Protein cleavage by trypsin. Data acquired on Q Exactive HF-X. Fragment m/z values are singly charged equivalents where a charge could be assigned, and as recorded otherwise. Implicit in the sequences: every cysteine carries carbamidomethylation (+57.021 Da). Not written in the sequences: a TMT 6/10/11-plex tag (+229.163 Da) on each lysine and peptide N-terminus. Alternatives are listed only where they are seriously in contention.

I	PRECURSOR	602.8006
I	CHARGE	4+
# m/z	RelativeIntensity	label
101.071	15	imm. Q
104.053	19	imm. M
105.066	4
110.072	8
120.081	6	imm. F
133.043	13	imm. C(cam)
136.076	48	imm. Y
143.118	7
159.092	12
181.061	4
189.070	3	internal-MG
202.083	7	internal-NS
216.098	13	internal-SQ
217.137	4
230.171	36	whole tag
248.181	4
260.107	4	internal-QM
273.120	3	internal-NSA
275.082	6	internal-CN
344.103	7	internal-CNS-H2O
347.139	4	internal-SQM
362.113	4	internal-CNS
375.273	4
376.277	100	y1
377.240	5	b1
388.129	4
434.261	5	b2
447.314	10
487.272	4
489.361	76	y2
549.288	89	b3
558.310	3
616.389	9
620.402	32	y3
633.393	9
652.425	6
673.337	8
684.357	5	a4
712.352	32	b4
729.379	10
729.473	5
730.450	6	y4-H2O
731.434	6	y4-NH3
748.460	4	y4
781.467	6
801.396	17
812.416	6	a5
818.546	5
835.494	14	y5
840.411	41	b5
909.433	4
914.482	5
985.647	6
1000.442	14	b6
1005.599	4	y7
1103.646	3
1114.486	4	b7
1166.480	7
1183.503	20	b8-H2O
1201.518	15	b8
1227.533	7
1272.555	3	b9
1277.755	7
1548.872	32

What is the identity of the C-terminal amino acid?
K = lysine.

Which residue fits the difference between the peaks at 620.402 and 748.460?
The match is glutamine (Q): gap 128.058, residue mass 128.059.

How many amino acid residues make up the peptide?
Number of residues: 17.

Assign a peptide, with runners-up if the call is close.
- FGDYQCNSAMGISQMLK, probability 99%

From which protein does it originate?
Arginine--tRNA ligase, cytoplasmic (RARS1, P54136), residues 110 to 126.

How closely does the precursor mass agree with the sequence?
The calculated value is m/z 602.8008, and the resulting error is -0.3 ppm.